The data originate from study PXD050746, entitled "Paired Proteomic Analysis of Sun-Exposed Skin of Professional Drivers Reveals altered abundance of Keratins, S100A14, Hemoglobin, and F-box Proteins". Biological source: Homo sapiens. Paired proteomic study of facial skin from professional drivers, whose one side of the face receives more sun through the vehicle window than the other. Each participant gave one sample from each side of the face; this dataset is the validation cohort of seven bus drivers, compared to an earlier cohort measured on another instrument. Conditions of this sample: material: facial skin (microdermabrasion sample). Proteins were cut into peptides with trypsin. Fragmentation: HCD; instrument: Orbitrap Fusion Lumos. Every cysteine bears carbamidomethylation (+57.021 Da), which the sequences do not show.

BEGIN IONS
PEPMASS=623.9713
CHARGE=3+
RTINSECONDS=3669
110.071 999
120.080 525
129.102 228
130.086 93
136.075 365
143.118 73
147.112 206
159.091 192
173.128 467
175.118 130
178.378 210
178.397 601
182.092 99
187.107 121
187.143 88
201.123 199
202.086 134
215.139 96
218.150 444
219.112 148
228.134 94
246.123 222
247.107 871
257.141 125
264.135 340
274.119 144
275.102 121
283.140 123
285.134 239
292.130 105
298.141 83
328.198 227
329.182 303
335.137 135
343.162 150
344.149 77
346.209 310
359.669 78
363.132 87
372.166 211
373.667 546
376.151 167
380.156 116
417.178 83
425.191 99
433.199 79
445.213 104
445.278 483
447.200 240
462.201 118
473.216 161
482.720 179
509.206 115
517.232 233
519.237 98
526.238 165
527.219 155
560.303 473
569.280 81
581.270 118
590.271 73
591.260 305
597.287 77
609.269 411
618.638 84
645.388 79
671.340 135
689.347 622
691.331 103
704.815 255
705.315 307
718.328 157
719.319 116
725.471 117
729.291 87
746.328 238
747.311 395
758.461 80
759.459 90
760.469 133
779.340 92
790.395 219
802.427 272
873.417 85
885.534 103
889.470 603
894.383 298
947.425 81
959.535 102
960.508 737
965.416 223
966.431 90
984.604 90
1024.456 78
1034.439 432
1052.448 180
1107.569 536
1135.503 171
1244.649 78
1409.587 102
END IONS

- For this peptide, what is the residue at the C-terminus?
  The residue is lysine (K).

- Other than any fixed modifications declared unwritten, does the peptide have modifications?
  Yes, it is modified: cyclisation to pyroglutamate on the N-terminus.

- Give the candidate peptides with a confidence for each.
  (pyro)-QYNSFNFALLEDVQAK [near certain]

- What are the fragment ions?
  147.112 y1+; 218.150 y2+; 346.209 y3+; 445.278 y4+; 560.303 y5+; 689.347 y6+; 802.427 y7+; 275.102 b2+; 129.102 y1-H2O+; 130.086 y1-NH3+; 201.123 y2-NH3+; 328.198 y3-H2O+; 329.182 y3-NH3+; 671.340 y6-H2O+; 247.107 a2+; 343.162 internal-DVQ; 120.080 imm. F; 136.075 imm. Y

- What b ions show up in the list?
  b2.

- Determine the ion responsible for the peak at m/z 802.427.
  Ion: y7+. m/z: 802.427. Corresponds to the last 7 residues (LEDVQAK), charge 1+.